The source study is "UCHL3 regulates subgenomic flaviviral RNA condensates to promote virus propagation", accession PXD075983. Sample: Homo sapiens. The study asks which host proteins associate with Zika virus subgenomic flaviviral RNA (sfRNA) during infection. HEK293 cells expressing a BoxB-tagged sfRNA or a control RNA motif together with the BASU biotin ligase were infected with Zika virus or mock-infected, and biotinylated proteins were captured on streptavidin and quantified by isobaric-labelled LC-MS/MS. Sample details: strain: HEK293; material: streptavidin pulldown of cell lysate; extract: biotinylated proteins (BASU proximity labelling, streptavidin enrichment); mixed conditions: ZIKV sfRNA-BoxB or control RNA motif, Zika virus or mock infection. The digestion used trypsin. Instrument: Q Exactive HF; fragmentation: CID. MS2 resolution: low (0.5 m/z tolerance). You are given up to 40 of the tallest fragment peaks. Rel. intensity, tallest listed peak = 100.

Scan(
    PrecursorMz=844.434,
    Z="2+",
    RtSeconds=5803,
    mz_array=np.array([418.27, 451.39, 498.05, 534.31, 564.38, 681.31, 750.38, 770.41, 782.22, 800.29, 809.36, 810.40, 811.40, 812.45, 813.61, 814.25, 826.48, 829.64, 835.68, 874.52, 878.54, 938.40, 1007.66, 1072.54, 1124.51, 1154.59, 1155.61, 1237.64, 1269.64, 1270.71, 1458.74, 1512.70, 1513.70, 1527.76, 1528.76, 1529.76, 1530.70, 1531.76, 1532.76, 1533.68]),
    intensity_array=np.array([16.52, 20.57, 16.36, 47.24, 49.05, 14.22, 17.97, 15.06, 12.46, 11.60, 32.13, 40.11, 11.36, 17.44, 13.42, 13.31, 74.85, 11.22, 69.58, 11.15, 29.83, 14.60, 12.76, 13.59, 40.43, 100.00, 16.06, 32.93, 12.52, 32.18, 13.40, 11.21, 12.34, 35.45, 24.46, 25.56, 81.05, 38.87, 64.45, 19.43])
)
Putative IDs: {"[TMTpro]-NDFEQGELYLR": "confident"}
Modifications: a TMTpro tag on the N-terminus | Molecular formula: C69[13C]7H115N17[15N]2O24 | Monoisotopic mass: 1686.8538 Da | Explained intensity: 47% | Bonds covered: 8 of 10 | Protein: Serine beta-lactamase-like protein LACTB, mitochondrial (LACTB, P83111) | Species: Homo sapiens | Observed mass: 1686.853 Da | Order taken from the database: G6-E7, Y9-L10
Peak assignments: 451.39: y3 | 534.31: b2 | 564.38: y4 | 681.31: b3 | 750.38: y6 | 810.40: b4 | 811.40: b4 isotope | 835.68: parent-H2O++ | 878.54: y7 | 938.40: b5 | 1007.66: y8 | 1124.51: b7 | 1154.59: y9 | 1155.61: y9 isotope | 1237.64: b8 | 1269.64: y10 | 1513.70: b10